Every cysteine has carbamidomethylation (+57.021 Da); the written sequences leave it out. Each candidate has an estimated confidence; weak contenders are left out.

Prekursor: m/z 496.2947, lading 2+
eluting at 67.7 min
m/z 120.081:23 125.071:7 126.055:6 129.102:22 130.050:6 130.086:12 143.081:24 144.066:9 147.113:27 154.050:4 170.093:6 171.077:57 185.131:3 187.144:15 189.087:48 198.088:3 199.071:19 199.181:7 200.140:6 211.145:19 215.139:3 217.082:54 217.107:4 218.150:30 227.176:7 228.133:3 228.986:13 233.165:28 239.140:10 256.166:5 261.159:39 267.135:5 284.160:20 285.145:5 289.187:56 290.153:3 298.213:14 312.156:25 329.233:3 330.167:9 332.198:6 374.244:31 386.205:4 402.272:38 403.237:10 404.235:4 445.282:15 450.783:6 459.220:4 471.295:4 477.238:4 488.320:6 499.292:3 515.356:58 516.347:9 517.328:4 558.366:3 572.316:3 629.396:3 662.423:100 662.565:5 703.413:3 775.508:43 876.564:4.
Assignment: N(deam)TLFLIAAK
Assignment confidence: 99%
PTMs: deamidation on N1
Elemental formula: C47H78N10O13
Monoisotopic mass: 990.5750 Da
Precursor mass error: -0.1 ppm
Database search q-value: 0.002
Order not fixed by the main ion series: none
Fragment assignments:
m/z 120.081:23(Imm-F) 125.071:7(?) 126.055:6(?) 129.102:22(y1-H2O) 130.050:6(?) 130.086:12(y1-NH3) 143.081:24(int. AA) 144.066:9(?) 147.113:27(y1) 154.050:4(?) 170.093:6(?) 171.077:57(?) 185.131:3(int. IA) 187.144:15(int. TL-CO) 189.087:48(a2) 198.088:3(?) 199.071:19(b2-H2O) 199.181:7(int. LI-CO) 200.140:6(y2-H2O) 211.145:19(?) 215.139:3(int. TL) 217.082:54(b2) 217.107:4(?) 218.150:30(y2) 227.176:7(int. LI) 228.133:3(?) 228.986:13(?) 233.165:28(int. LF-CO) 239.140:10(?) 256.166:5(int. IAA) 261.159:39(int. LF) 267.135:5(?) 284.160:20(?) 285.145:5(?) 289.187:56(y3) 290.153:3(?) 298.213:14(int. LIA) 312.156:25(b3-H2O) 329.233:3(?) 330.167:9(b3) 332.198:6(?) 374.244:31(int. LFL) 386.205:4(?) 402.272:38(y4) 403.237:10(?) 404.235:4(?) 445.282:15(int. FLIA) 450.783:6(?) 459.220:4(b4-H2O) 471.295:4(?) 477.238:4(b4) 488.320:6(?) 499.292:3(?) 515.356:58(y5) 516.347:9(?) 517.328:4(?) 558.366:3(?) 572.316:3(?) 629.396:3(?) 662.423:100(y6) 662.565:5(?) 703.413:3(?) 775.508:43(y7) 876.564:4(y8).

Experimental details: Sample details: organism: Metallosphaera javensis; material: whole cells; treatment: none (host monoculture). Enzyme: trypsin. Data were collected with HCD fragmentation on Orbitrap Exploris 480.